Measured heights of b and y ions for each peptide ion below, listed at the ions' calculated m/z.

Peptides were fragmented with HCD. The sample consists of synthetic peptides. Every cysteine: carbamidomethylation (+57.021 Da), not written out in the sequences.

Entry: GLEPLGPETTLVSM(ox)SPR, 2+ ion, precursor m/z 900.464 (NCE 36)
171.1128 920 b(2)
175.1190 105 y(1)
272.1717 394 y(2)
300.1554 237 b(3)
359.2037 315 y(3)
397.2082 237 b(4)
506.2391 158 y(4)
510.2922 53 b(5)
567.3137 184 b(6)
593.2712 946 y(5)
617.3108 158 y(11)++
645.8215 79 y(12)++
692.3396 710 y(6)
750.8900 289 y(14)++
805.4236 473 y(7)
906.4713 657 y(8)
1007.5190 710 y(9)
1136.5616 210 y(10)
1233.6144 789 y(11)
1290.6359 999 y(12)
1403.7198 184 y(13)
1500.7727 131 y(14)

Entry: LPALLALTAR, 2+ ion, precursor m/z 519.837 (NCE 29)
175.1190 80 y(1)
211.1441 150 b(2)
246.1561 20 y(2)
282.1812 350 b(3)
347.2037 60 y(3)
395.2653 210 b(4)
460.2878 160 y(4)
463.2951 999 y(9)++
508.3493 40 b(5)
531.3250 480 y(5)
579.3865 40 b(6)
644.4090 519 y(6)
757.4930 350 y(7)
828.5302 500 y(8)
925.5829 150 y(9)

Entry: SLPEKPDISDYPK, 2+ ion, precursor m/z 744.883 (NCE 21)
201.1234 40 b(2)
244.1656 60 y(2)
407.2289 60 y(3)
427.2187 10 b(4)
531.7769 20 y(9)++
555.3137 10 b(5)
609.2878 10 y(5)
644.8246 999 y(11)++
722.3719 40 y(6)
767.3934 20 b(7)
934.4517 160 y(8)
1062.5466 30 y(9)
1082.5364 50 b(10)
1245.5997 40 b(11)
1288.6420 60 y(11)

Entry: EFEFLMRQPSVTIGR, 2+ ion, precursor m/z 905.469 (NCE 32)
175.1190 340 y(1)
232.1404 160 y(2)
277.1183 230 b(2)
345.2245 110 y(3)
406.1609 280 b(3)
429.2456 50 y(8)++
446.2722 170 y(4)
507.2962 30 y(9)++
545.3406 40 y(5)
553.2293 180 b(4)
572.8164 50 y(10)++
629.3585 90 y(11)++
666.3134 150 b(5)
702.8926 919 y(12)++
729.4254 649 y(7)
767.4139 50 y(13)++
840.9481 999 y(14)++
857.4839 519 y(8)
953.4550 270 b(7)
1081.5135 250 b(8)
1265.5983 40 b(10)
1364.6667 140 b(11)
1465.7144 40 b(12)
1635.8199 90 b(14)

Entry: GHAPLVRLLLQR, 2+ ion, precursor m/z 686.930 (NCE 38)
175.1190 549 y(1)
195.0876 999 b(2)
266.1248 579 b(3)
303.1775 40 y(2)
416.2616 40 y(3)
476.2616 20 b(5)
529.3456 40 y(4)
554.3717 180 y(9)++
575.3300 20 b(6)
589.8903 100 y(10)++
642.4297 80 y(5)
658.4197 30 y(11)++
731.4311 20 b(7)
957.5992 30 b(9)
1070.6833 40 b(10)
1107.7361 60 y(9)
1178.7732 20 y(10)
1198.7419 80 b(11)

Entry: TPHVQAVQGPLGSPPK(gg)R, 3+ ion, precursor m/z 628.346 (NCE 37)
175.1190 130 y(1)
199.1077 20 b(2)
257.6584 30 y(3)++
282.1505 30 b(5)++
306.1848 180 y(4)++
317.6690 20 b(6)++
336.1666 90 b(3)
367.2032 30 b(7)++
431.2325 20 b(8)++
435.2350 90 b(4)
459.7432 60 b(9)++
483.2800 20 y(8)++
514.3096 280 y(3)
563.2936 100 b(5)
611.3624 809 y(4)
634.3307 330 b(6)
698.3944 330 y(5)
733.3992 210 b(7)
755.4158 999 y(6)
861.4577 60 b(8)
868.4999 280 y(7)
918.4792 310 b(9)
965.5527 160 y(8)
1022.5742 210 y(9)
1150.6327 30 y(10)

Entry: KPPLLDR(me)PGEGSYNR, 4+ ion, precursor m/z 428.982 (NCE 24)
175.1190 60 y(1)
226.1550 150 b(2)
226.6162 140 y(3)++
270.1323 50 y(4)++
289.1619 559 y(2)
323.2078 160 b(3)
417.7634 90 b(7)++
436.2918 669 b(4)
452.2252 879 y(3)
494.8005 170 b(9)++
496.5916 30 y(13)+++
525.2598 130 y(9)++
539.2573 200 y(4)
559.3218 539 b(10)++
582.7733 999 y(10)++
587.8326 669 b(11)++
596.2787 230 y(5)
631.3486 440 b(12)++
639.3153 519 y(11)++
695.8573 40 y(12)++

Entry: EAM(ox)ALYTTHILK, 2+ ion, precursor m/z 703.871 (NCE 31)
147.1128 141 y(1)
201.0870 76 b(2)
260.1969 174 y(2)
348.1224 271 b(3)
373.2809 87 y(3)
419.1595 185 b(4)
438.2529 11 y(7)++
494.7949 33 y(8)++
510.3398 141 y(4)
530.3135 22 y(9)++
532.2436 65 b(5)
603.8312 119 y(10)++
611.3875 141 y(5)
639.3497 43 y(11)++
712.4352 402 y(6)
875.4985 999 y(7)
988.5826 402 y(8)
1034.4612 22 b(9)
1059.6198 369 y(9)
1147.5452 22 b(10)
1206.6552 33 y(10)
1260.6293 22 b(11)

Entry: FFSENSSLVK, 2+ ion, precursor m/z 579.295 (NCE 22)
147.1128 80 y(1)
246.1812 40 y(2)
295.1441 589 b(2)
359.2653 10 y(3)
382.1761 70 b(3)
432.2271 40 y(8)++
446.2973 20 y(4)
505.7613 100 y(9)++
511.2187 20 b(4)
533.3293 30 y(5)
647.3723 90 y(6)
776.4149 90 y(7)
863.4469 999 y(8)
1010.5153 80 y(9)

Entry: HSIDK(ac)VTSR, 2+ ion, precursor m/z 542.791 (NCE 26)
175.1190 60 y(1)
225.0982 649 b(2)
262.1510 30 y(2)
338.1823 80 b(3)
363.1987 70 y(3)
453.2092 120 b(4)
462.2671 90 y(4)
474.2614 60 y(8)++
623.3148 60 b(5)
632.3726 270 y(5)
722.3832 30 b(6)
747.3995 340 y(6)
823.4308 20 b(7)
860.4836 739 y(7)
947.5156 999 y(8)

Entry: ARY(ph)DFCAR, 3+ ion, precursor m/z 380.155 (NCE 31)
175.1190 849 y(1)
228.1455 140 b(2)
246.1561 869 y(2)
293.6047 170 b(4)++
406.1867 789 y(3)
471.1752 300 b(3)
553.2551 140 y(4)
586.2021 999 b(4)
733.2705 40 b(5)

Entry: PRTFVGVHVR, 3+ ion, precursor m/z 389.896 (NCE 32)
175.1190 739 y(1)
178.1080 30 b(3)++
206.1268 789 y(3)++
251.6423 60 b(4)++
254.1611 160 b(2)
255.6610 80 y(4)++
274.1874 539 y(2)
284.1717 80 y(5)++
333.7059 20 y(6)++
355.2088 190 b(3)
379.2214 10 b(7)++
411.2463 999 y(3)
457.7640 40 y(8)++
502.2773 669 b(4)
510.3147 170 y(4)
535.8145 30 y(9)++
567.3362 789 y(5)
601.3456 60 b(5)
658.3671 709 b(6)
666.4045 80 y(6)
757.4355 150 b(7)

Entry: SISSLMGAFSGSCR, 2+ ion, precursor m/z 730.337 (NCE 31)
175.1190 30 y(1)
201.1234 260 b(2)
288.1554 130 b(3)
335.1496 20 y(2)
375.1874 50 b(4)
422.1816 30 y(3)
479.2031 110 y(4)
566.2351 230 y(5)
619.3120 10 b(6)
713.3035 360 y(6)
784.3406 180 y(7)
841.3621 999 y(8)
972.4026 789 y(9)
1085.4867 120 y(10)
1172.5187 100 y(11)
1259.5507 240 y(12)